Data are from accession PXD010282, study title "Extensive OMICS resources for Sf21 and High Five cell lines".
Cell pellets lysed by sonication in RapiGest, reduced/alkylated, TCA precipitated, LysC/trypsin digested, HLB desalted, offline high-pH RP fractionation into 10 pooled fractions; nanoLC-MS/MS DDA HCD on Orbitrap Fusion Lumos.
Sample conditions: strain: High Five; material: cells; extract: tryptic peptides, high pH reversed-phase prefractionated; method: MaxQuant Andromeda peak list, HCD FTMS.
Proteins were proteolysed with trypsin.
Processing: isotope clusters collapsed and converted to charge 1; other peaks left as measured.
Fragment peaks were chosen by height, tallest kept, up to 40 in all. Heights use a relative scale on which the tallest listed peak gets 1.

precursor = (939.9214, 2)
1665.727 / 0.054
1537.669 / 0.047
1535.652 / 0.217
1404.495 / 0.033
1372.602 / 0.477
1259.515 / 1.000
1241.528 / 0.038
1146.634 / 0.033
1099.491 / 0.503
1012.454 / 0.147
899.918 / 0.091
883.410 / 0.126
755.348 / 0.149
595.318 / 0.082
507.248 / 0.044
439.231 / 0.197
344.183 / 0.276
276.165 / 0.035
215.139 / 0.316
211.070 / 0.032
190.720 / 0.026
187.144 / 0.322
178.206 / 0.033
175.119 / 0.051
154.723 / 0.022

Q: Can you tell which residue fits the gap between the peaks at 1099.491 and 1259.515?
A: The two peaks differ by 160.024; this matches cysteine (C) with carbamidomethylation, residue mass 160.031.

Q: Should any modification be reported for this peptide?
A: Yes, it bears carbamidomethylation on C6 and carbamidomethylation on C10.

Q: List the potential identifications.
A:
1. TLEYLC[Carbamidomethyl]SEQC[Carbamidomethyl]GVYTR (secure)

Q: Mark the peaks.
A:
y(1)+ 175.12
a(2)+ 187.14
b(2)+ 215.14
y(2)+ 276.17
b(3)+ 344.18
y(3)+ 439.23
b(4)+ 507.25
y(5)+ 595.32
y(6)+ 755.35
y(7)+ 883.41
y(8)+ 1012.45
y(9)+ 1099.49
y(10)+ 1259.52
y(11)+ 1372.60
y(12)+ 1535.65

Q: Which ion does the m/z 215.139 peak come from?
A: The ion at m/z 215.139 is b(2)+, corresponding to the first 2 residues (TL), charge 1+.

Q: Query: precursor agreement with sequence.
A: Error in ppm: -0.3 (calculated m/z 939.9217).

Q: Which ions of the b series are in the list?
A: b2, b3 and b4.

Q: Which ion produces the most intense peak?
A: m/z 1259.515 is assigned as y(10)+, that is, the last 10 residues (CSEQCGVYTR), charge 1+.